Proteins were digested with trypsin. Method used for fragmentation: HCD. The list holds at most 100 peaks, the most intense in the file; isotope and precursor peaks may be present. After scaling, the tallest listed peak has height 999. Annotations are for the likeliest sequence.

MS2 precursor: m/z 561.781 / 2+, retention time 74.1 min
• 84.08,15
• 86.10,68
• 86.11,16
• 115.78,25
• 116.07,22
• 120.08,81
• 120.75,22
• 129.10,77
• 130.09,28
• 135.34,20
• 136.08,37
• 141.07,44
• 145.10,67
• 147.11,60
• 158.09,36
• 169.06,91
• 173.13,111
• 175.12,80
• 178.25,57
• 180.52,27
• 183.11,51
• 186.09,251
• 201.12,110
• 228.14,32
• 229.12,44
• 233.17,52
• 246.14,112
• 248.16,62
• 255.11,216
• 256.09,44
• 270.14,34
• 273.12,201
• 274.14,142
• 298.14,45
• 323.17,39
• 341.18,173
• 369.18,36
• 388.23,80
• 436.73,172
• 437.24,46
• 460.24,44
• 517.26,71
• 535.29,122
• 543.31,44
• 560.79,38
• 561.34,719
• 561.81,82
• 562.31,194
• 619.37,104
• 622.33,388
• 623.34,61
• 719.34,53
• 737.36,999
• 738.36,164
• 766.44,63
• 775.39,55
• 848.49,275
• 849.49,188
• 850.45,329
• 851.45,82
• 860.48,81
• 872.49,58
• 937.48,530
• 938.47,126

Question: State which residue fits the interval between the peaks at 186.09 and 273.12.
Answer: gap=87.03; residue=serine (S); residue mass=87.03

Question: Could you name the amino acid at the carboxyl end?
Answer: Arginine (R).

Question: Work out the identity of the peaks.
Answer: 737.36 [y6], 937.48 [y8], 622.33 [y5], 850.45 [y7], 186.09 [b2], 255.11 [b3-H2O], 273.12 [b3], 738.36 [y6+i], 938.47 [y8+i], 535.29 [y4], 173.13 [SL-CO internal], 201.12 [SL internal], 169.06 [b2-NH3], 851.45 [y7+i], 120.08 [imm(F)], 388.23 [y3], 175.12 [y1], 517.26 [y9-H2O^2], 86.10 [imm(L/I)], 719.34 [y6-H2O], 183.11 [SL-H2O internal], 229.12 [LD internal], 460.24 [y8-H2O^2], 256.09 [b3-NH3], 369.18 [y6^2], 158.09 [a2]

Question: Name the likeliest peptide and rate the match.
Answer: ANSLDSFNVR - 99%

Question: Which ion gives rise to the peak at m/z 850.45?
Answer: The ion at m/z 850.45 is y7, corresponding to the last 7 residues (LDSFNVR), charge 1+.